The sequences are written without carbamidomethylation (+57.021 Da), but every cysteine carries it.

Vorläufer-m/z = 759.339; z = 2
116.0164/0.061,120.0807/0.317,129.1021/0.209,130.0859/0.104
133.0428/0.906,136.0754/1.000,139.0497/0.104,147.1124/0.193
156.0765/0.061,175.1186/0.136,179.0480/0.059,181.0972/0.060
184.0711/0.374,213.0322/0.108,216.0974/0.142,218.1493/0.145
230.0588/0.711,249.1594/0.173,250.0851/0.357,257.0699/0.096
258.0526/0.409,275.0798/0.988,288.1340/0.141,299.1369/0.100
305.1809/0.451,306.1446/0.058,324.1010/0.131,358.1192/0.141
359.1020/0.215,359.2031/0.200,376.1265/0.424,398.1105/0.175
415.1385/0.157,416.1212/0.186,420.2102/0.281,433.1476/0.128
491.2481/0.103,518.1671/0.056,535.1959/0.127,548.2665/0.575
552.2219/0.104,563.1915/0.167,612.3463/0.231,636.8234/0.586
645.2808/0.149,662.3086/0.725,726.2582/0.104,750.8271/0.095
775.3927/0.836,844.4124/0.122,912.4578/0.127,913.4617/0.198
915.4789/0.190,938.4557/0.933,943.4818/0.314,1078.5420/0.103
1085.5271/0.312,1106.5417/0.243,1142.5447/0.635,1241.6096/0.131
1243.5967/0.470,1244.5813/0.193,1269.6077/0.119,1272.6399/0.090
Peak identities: y1 +K (147.1124), y2 +A (218.1493), y3 +S (305.1809), y4 +D (420.2102), y5 +A (491.2481), y6 +G (548.2665), y7 +N (662.3086), y8 +L (775.3927), y9 +Y (938.4557), y10 +F (1085.5271), y11 +G (1142.5447), y12 +T (1243.5967), b2 +CN (275.0798), b3 +T (376.1265), b4 +G (433.1476), y1-H2O (129.1021), y1-NH3 (130.0859), y7-NH3 (645.2808), b2-H2O (257.0699), b2-NH3 (258.0526), b3-H2O (358.1192), b3-NH3 (359.1020), b4-H2O (415.1385), b4-NH3 (416.1212), b5-NH3 (563.1915), b6-NH3 (726.2582), a1 (133.0428), parent-NH3²⁺ (750.8271), internal NT (216.0974), internal TGF-H2O (288.1340), internal TGF (306.1446), immonium F (120.0807), immonium Y (136.0754)
Proposed sequence: CNTGFYLNGADSAK (prob. 99%)
Formula: C64H96N18O23S
Monoisotopic mass: 1516.6616 Da
Intensity explained: 67%
From protein: Beta-2-glycoprotein 1 (APOH, P02749)

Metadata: Source organism: Homo sapiens. Sample conditions: material: urine; clinical group: healthy; extract: protein fraction (ultrafiltration retentate, digested); fraction: fraction 3-5; method: LC-MS/MS, Q Exactive. MS/MS fragmentation: HCD.